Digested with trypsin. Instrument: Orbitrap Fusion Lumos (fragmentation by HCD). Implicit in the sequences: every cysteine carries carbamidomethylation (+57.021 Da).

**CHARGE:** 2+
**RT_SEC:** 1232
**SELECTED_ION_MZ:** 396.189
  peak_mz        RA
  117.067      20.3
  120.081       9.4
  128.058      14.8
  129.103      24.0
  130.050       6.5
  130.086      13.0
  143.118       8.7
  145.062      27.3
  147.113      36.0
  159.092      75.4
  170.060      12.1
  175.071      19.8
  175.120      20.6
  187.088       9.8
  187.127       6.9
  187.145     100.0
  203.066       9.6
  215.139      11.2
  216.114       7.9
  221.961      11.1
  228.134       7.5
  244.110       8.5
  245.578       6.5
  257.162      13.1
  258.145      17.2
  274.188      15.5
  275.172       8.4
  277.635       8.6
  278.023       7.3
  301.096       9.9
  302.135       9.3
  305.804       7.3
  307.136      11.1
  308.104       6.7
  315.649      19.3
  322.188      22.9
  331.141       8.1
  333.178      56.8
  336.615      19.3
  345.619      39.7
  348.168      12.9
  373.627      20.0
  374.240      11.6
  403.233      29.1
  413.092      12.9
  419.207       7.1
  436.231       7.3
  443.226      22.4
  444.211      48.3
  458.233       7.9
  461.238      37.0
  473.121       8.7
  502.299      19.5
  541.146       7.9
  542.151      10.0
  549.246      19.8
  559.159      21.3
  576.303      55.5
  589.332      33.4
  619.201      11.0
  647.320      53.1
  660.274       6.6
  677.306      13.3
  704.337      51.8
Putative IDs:
#1 SGWQGEK [fairly high]
Formula: C34H50N10O12
Calculated monoisotopic mass: 790.3610 Da
Matched intensity: 40%
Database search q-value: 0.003
Order taken from the database: G5-E6
Fragment ions: a2 117.067, y1-H2O 129.103, y1-NH3 130.086, b2 145.062, y1 147.113, imm(W) 159.092, y2-H2O 258.145, y5-NH3++ 315.649, b3 331.141, y3 333.178, y4-H2O 443.226, y4-NH3 444.211, y4 461.238, y5 647.320, y6 704.337